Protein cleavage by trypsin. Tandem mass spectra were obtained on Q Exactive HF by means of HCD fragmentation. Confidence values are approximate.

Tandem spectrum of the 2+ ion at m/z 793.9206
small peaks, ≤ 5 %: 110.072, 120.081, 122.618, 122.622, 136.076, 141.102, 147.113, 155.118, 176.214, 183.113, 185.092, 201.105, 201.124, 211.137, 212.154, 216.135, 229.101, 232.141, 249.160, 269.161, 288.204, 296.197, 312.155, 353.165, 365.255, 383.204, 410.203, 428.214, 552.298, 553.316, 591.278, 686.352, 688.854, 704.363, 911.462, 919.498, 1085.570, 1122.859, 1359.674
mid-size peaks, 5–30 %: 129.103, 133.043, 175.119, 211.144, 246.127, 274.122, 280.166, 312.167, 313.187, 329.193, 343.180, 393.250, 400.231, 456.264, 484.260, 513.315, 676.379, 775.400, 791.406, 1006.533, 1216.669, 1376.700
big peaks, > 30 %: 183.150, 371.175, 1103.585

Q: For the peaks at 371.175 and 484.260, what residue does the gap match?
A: It works out to 113.085, which fits leucine or isoleucine (L/I) (residue mass 113.084).

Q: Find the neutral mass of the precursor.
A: 1585.827 Da, found by subtracting 1.00728 from the m/z and multiplying the difference by 2.

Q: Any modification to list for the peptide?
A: Yes. Modification(s): carbamidomethylation on C3.

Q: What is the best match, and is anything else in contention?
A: PIC[Carbamidomethyl]LPSKDYIAPGR - almost certain

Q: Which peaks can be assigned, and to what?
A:
  175.12 y1
  232.14 y2
  329.19 y3
  400.23 y4
  513.32 y5
  676.38 y6
  791.41 y7
  919.50 y8
  1006.53 y9
  1103.59 y10
  552.30 y10 2+
  1216.67 y11
  1376.70 y12
  688.85 y12 2+
  211.14 b2
  371.18 b3
  484.26 b4
  911.46 b8
  312.17 y3-NH3
  383.20 y4-NH3
  1085.57 y10-H2O
  1359.67 y12-NH3
  353.17 b3-H2O
  183.15 a2
  343.18 a3
  456.26 a4
  185.09 internal-PS
  216.14 internal-SK
  246.13 internal-IC[Carbamidomethyl]-CO
  274.12 internal-IC[Carbamidomethyl]
  313.19 internal-PSK
  428.21 internal-PSKD
  591.28 internal-PSKDY
  704.36 internal-PSKDYI
  133.04 Imm-C(cam)
  136.08 Imm-Y

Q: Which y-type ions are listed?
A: y1, y2, y3, y4, y5, y6, y7, y8, y9, y10, y11 and y12.

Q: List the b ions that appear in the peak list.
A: b2, b3, b4 and b8.